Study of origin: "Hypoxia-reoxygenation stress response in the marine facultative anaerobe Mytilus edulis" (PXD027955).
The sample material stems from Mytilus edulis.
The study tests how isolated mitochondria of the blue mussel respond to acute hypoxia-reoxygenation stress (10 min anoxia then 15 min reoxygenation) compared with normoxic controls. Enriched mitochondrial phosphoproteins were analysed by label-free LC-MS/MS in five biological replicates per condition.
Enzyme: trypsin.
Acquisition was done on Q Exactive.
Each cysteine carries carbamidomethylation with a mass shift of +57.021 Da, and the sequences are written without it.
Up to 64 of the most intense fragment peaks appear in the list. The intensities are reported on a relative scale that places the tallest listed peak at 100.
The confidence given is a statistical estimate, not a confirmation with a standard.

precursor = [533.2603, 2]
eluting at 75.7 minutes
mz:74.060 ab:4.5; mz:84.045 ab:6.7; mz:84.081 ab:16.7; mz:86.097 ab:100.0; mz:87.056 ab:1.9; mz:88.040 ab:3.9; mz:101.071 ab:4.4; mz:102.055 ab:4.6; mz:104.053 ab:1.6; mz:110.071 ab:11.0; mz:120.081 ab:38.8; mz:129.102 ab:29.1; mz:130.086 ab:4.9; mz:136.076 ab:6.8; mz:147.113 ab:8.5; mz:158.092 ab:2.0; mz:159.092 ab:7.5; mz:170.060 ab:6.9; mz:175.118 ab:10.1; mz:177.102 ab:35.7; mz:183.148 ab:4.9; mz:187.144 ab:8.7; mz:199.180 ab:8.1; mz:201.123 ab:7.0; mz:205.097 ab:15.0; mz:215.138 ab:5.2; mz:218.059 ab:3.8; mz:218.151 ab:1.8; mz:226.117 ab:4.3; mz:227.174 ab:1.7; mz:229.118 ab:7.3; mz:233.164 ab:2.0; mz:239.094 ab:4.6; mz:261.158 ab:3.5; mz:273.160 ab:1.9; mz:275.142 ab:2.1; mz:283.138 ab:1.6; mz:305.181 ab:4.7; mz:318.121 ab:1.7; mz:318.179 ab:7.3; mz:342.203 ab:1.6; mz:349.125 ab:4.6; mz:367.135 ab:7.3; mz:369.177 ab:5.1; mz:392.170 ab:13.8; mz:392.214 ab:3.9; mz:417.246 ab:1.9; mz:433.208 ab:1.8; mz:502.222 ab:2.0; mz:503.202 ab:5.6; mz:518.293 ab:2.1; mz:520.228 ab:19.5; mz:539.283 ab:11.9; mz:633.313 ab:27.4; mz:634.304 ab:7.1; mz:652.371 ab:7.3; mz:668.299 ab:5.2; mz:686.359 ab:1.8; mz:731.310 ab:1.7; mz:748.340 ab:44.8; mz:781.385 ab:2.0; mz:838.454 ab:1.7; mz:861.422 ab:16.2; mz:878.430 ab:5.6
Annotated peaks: [(84.045, "imm(Q-NH3)"), (86.097, "imm(L/I)"), (88.040, "imm(D)"), (101.071, "imm(Q)"), (120.081, "imm(F)"), (158.092, "y1-NH3"), (175.118, "y1"), (177.102, "a2"), (201.123, "internal-ID-CO"), (205.097, "b2"), (218.059, "internal-GC"), (229.118, "internal-ID"), (233.164, "internal-FI-CO"), (261.158, "internal-FI"), (318.121, "y2-NH3"), (318.179, "b3"), (342.203, "internal-IDI"), (392.170, "y3"), (433.208, "b4"), (502.222, "y4-H2O"), (503.202, "y4-NH3"), (520.228, "y4"), (633.313, "y5"), (731.310, "y6-NH3"), (748.340, "y6"), (861.422, "y7")]
Match: GFIDIQGCR, very strong, 99%
Mods: only the fixed ones
Chemical formula: C45H72N14O14S
Precursor error: -1.2 ppm
Bond coverage: 6 of 8
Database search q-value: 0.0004
Taxon: Mytilus edulis